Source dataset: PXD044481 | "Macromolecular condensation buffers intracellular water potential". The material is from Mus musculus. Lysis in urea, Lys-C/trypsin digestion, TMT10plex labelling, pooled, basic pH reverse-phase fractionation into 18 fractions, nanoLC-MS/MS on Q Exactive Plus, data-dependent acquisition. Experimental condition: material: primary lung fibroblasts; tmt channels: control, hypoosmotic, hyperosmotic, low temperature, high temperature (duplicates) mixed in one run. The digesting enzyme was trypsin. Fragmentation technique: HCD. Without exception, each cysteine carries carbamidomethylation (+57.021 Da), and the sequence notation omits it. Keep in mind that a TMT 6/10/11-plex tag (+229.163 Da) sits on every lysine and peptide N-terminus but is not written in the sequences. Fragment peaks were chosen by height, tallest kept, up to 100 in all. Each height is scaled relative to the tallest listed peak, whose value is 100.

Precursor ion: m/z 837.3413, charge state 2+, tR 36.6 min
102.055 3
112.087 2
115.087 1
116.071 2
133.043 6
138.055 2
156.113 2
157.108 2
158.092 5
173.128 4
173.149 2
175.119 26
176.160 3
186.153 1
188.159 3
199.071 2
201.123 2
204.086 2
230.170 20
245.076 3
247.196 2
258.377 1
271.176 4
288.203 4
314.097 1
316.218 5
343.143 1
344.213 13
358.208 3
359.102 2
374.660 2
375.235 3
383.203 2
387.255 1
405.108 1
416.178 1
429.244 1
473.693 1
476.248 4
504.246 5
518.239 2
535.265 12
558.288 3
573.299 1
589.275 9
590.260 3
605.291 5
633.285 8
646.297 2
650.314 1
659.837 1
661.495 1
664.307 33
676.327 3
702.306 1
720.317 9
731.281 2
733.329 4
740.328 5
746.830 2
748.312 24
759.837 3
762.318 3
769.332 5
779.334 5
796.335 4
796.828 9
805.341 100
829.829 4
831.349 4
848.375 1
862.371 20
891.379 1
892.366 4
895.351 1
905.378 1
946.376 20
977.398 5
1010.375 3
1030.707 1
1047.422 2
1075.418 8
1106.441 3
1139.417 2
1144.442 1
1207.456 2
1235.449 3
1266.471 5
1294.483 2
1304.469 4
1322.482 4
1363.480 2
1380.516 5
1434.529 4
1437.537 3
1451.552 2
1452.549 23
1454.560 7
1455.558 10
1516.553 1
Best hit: NCEDM[+15.9949]DECSIR
Certainty: 0.99
Mods: oxidation on M5 | Chemical formula: C60[13C]4H105N18[15N]O27S3 | Calculated mass: 1672.6694 Da | Precursor mass error: -0.8 ppm | Share of listed intensity explained: 68% | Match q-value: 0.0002 | Source protein: Fibrillin-1 (Fbn1, Q61554) | Neutral mass: 1672.668 Da | Stretches of unproven order: none
Fragment matches:
m/z 102.055: E immonium
m/z 112.087: R-NH3 immonium
m/z 133.043: C(cam) immonium
m/z 157.108: y1-H2O
m/z 158.092: y1-NH3
m/z 175.119: y1
m/z 230.170: cleaved tag
m/z 271.176: y2-NH3
m/z 288.203: y2
m/z 316.218: a1
m/z 344.213: b1
m/z 358.208: y3-NH3
m/z 375.235: y3
m/z 405.108: int(CED)
m/z 476.248: a2
m/z 504.246: b2
m/z 518.239: y4-NH3
m/z 535.265: y4
m/z 605.291: a3
m/z 633.285: b3
m/z 646.297: y5-H2O
m/z 664.307: y5
m/z 720.317: a4
m/z 731.281: b4-NH3
m/z 748.312: b4
m/z 779.334: y6
m/z 805.341: parent-CH4SO^2
m/z 831.349: b5-CH4SO
m/z 862.371: y7-CH4SO
m/z 895.351: b5
m/z 946.376: b6-CH4SO
m/z 977.398: y8-CH4SO
m/z 1010.375: b6
m/z 1075.418: b7-CH4SO
m/z 1106.441: y9-CH4SO
m/z 1139.417: b7
m/z 1235.449: b8-CH4SO
m/z 1266.471: y10-CH4SO
m/z 1322.482: b9-CH4SO